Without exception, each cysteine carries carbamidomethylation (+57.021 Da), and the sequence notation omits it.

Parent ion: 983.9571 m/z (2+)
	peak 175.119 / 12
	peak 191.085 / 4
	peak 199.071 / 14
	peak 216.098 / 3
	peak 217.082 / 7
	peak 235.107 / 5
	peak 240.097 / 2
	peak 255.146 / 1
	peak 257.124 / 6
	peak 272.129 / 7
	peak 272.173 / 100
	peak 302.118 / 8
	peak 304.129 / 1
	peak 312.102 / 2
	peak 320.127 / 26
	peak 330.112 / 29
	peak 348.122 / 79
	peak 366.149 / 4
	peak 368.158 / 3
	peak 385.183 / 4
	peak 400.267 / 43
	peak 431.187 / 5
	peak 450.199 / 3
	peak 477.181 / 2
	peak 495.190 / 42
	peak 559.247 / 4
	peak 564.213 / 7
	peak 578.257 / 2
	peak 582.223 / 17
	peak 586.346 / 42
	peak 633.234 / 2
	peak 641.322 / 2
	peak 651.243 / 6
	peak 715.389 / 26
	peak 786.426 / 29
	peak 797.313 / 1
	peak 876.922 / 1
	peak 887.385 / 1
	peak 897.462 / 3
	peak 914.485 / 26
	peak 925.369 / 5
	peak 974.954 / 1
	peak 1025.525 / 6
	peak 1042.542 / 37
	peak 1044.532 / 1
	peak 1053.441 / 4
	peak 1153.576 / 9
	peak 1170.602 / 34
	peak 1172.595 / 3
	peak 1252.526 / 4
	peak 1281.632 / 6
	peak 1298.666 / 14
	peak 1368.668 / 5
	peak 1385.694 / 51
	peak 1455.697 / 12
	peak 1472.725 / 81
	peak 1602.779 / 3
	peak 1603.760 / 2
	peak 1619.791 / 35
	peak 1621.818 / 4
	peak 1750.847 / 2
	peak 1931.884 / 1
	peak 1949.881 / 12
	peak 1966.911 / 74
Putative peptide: [Acetyl]-SSMFSSQQQQAEWKPR
Match probability: 0.99
PTMs: acetylation on the N-terminus
Molecular formula: C84H127N25O28S
Calculated mass: 1965.9003 Da
Backbone bonds with an ion: 14 of 15
Species: Nitrososphaera viennensis
Order taken from the database: S1-S2
Interpreted peaks: 175.119 y1; 199.071 b2-18; 216.098 int. SQ; 217.082 b2; 235.107 int. FS; 255.146 y2-17; 257.124 int. QQ; 272.173 y2; 320.127 a3; 330.112 b3-18; 348.122 b3; 366.149 int. SMF; 385.183 int. QQQ; 400.267 y3; 431.187 int. SSQQ; 450.199 int. FSSQ; 477.181 b4-18; 495.190 b4; 564.213 b5-18; 582.223 b5; 586.346 y4; 641.322 y10-17^2+; 651.243 b6-18; 715.389 y5; 786.426 y6; 797.313 b7; 897.462 y7-17; 914.485 y7; 925.369 b8; 974.954 p-18^2+; 1025.525 y8-17; 1042.542 y8; 1053.441 b9; 1153.576 y9-17; 1170.602 y9; 1252.526 b11; 1281.632 y10-17; 1298.666 y10; 1368.668 y11-17; 1385.694 y11; 1455.697 y12-17; 1472.725 y12; 1602.779 y13-17; 1619.791 y13; 1750.847 y14; 1966.911 p

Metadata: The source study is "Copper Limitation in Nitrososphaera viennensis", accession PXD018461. The sample material stems from Nitrososphaera viennensis EN76. Sample conditions: strain: EN76; material: cells; treatment: copper limitation (TETA chelator); time: 13 days; extract: TRIzol protein extract. Digest: trypsin. Tandem mass spectra were obtained on Q Exactive Plus. Fragments with a clear isotope pattern were recalculated as singly charged ions.